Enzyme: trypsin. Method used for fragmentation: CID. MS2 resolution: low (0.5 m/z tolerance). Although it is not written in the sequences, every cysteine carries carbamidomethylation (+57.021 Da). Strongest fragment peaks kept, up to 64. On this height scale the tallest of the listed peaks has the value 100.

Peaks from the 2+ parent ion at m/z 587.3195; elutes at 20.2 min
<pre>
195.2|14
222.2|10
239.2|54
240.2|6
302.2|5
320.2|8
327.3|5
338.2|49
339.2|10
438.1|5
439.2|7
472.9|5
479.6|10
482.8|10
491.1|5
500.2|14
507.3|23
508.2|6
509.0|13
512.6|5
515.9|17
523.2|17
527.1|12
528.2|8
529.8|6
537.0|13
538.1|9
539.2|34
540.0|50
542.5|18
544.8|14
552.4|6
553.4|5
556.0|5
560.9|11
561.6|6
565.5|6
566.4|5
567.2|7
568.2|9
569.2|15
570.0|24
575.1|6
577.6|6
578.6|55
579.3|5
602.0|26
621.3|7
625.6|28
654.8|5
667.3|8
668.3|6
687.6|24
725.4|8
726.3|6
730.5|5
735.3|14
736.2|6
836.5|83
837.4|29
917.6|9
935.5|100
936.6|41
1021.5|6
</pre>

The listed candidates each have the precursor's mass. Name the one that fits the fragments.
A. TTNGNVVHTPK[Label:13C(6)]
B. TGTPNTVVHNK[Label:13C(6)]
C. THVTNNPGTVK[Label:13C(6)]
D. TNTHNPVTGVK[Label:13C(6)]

Answer: C (THVTNNPGTVK[Label:13C(6)]).

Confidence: very strong, 99%
Annotation: 239.2 -> b2; 320.2 -> b3-H2O; 338.2 -> b3; 439.2 -> b4; 507.3 -> y5; 508.2 -> y5 isotope; 537.0 -> y10++; 578.6 -> precursor-H2O++; 621.3 -> y6; 667.3 -> b6; 735.3 -> y7; 736.2 -> y7 isotope; 836.5 -> y8; 837.4 -> y8 isotope; 935.5 -> y9; 936.6 -> y9 isotope; 1021.5 -> b10